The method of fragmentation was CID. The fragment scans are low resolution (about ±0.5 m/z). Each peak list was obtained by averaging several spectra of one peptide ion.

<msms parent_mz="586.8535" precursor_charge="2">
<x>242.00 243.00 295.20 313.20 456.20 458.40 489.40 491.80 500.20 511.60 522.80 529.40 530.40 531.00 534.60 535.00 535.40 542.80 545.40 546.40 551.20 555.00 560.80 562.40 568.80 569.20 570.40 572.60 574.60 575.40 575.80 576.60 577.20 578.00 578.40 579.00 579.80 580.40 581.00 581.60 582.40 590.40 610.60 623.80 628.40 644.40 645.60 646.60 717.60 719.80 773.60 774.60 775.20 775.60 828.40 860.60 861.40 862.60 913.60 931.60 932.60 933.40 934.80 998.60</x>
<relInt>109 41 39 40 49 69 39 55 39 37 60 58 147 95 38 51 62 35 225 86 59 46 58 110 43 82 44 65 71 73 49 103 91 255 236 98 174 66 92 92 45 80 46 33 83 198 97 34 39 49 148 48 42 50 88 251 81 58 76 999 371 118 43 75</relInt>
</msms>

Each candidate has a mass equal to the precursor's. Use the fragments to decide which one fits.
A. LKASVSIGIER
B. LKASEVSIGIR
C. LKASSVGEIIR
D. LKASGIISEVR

B, i.e. LKASEVSIGIR.

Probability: 99%
Matched peaks:
m/z 931.60: y9
m/z 932.60: y9 iso1
m/z 578.00: prec-H2O(2+)
m/z 860.60: y8
m/z 545.40: y5
m/z 644.40: y6
m/z 773.60: y7
m/z 530.40: y10(2+)
m/z 242.00: b2
m/z 645.60: y6 iso1
m/z 828.40: b8
m/z 546.40: y5 iso1
m/z 628.40: b6
m/z 861.40: y8 iso1
m/z 913.60: y9-H2O
m/z 998.60: b10
m/z 458.40: y4
m/z 529.40: b5
m/z 774.60: y7 iso1
m/z 313.20: b3
m/z 295.20: b3-H2O